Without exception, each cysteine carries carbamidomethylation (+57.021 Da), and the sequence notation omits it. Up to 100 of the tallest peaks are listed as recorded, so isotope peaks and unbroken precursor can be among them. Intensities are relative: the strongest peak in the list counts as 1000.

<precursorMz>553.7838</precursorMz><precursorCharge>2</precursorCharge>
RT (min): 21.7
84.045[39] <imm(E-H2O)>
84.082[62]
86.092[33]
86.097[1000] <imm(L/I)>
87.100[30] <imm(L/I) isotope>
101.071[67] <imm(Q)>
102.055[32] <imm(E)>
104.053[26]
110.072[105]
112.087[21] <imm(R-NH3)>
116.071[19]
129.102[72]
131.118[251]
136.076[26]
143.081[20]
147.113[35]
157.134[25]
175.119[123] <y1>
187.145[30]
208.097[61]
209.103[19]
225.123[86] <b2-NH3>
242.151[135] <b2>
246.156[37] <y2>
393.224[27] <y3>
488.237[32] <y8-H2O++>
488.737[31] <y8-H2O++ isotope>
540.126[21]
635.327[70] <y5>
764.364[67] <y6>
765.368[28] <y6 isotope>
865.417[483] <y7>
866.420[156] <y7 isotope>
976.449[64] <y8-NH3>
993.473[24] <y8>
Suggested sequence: IQTENQFAR (secure, 99%)
Modified residues: none; Calculated monoisotopic mass: 1105.5516 Da; Mass error: +1.3 ppm; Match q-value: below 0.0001; Species: Paracoccus denitrificans; Precursor neutral mass: 1105.553 Da; Order not shown by the fragments: N5-Q6

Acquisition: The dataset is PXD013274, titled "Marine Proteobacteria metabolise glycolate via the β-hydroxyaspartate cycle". Species sampled: Paracoccus denitrificans PD1222. Experimental condition: strain: PD1222; material: cells; time: mid-exponential phase; extract: SDS lysate, tryptic peptides (SP3). Proteins were digested with trypsin. Instrument of acquisition: Q Exactive.